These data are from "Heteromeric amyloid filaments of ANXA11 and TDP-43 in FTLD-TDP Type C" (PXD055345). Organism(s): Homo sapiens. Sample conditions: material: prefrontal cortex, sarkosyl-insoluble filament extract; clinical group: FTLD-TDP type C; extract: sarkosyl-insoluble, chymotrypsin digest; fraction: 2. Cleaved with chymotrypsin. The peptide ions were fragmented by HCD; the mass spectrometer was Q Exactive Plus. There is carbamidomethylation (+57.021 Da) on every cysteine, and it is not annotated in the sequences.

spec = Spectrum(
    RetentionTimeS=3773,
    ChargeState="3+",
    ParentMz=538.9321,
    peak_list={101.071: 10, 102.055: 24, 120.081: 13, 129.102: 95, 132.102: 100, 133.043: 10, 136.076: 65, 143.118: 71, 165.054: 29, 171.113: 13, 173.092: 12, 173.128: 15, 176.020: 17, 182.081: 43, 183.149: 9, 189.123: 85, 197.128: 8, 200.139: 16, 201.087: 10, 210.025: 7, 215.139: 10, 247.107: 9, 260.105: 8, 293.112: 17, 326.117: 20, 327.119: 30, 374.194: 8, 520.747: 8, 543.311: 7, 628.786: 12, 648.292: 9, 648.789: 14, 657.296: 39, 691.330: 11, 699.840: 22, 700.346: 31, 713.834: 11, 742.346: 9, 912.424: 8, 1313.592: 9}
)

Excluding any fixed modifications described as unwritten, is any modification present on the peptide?
No, none.

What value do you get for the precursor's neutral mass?
1613.774 Da [(m/z − 1.00728) × 3].

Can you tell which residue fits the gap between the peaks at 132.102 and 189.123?
Gap 57.021: glycine (G), residue mass 57.021.

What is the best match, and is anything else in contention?
KNWRDPDQTDGLGL
Certainty: very high

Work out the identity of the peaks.
ion	m/z
y1	132.102
y2	189.123
b11^2+	657.296
b5	700.346
b11-NH3^2+	648.789
y2-H2O	171.113
b10^2+	628.786
b12^2+	713.834
immonium Q	101.071
b13^2+	742.346
b11-H2O^2+	648.292
b11	1313.592
b7	912.424
b8^2+	520.747

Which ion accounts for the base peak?
m/z 132.102: y1, the last residue (L), charge 1+.